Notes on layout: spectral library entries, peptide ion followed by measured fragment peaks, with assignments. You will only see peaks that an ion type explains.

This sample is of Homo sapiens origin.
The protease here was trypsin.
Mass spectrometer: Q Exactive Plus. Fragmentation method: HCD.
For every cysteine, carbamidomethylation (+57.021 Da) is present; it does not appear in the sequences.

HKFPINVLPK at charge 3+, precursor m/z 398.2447
#1 110.072,46 imm. H
#2 120.081,60 imm. F
#3 129.102,36 y1-H2O
#4 130.086,22 y1-NH3
#5 147.113,31 y1
#6 186.124,16 NV-CO internal
#7 214.119,19 NV internal
#8 226.155,17 y2-H2O
#9 244.165,100 y2
#10 248.150,11 b2-H2O
#11 255.644,33 b4^2
#12 266.161,11 b2
#13 357.249,28 y3
#14 360.694,11 b6-NH3^2
#15 395.217,18 b3-H2O
#16 413.229,14 b3
#17 570.359,16 y5
Match confidence: 99%

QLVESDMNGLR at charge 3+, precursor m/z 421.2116
#1 102.055,9 imm. E
#2 104.053,9 imm. M
#3 158.092,17 y1-NH3
#4 175.119,76 y1
#5 242.149,16 b2
#6 288.203,11 y2
#7 345.224,61 y3
#8 442.239,65 y4-NH3
#9 459.266,100 y4
Match confidence: 99%